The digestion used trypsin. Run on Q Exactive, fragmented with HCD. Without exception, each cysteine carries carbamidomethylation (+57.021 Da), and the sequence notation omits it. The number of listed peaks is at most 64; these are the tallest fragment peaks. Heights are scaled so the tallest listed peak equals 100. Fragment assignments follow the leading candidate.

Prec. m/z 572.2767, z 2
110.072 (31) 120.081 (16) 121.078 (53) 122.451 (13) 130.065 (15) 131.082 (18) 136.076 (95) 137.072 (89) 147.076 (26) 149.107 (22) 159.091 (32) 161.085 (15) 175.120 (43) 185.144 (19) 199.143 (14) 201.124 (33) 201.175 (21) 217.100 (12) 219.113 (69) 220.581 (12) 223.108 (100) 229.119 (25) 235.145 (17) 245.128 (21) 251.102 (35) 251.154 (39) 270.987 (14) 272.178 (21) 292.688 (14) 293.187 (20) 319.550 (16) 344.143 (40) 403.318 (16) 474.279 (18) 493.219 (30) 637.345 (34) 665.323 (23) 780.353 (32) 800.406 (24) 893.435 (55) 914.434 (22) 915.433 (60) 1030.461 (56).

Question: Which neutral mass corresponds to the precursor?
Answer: Computed: 1142.539 Da. Method: (m/z − 1.00728) × 2.

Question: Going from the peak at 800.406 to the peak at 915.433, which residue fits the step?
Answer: The interval measures 115.027 and matches aspartate (D), residue mass 115.027.

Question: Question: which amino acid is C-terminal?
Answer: Arginine, symbol R.

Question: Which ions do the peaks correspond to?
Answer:
175.120  y1 +R
474.279  y3 +WI
637.345  y4 +Y
800.406  y5 +Y
915.433  y6 +D
1030.461  y7 +D
229.119  b2 +ID
344.143  b3 +D
201.124  a2
136.076  immonium Y
159.091  immonium W

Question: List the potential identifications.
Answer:
  IDDYYWIR, firm

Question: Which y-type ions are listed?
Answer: y1, y3, y4, y5, y6 and y7.

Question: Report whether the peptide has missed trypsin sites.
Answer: No, none.

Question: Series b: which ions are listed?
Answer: b2 and b3.

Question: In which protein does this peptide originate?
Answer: Prolyl endopeptidase (LOC112283740, A0A2K1KFR4), residues 114 to 121.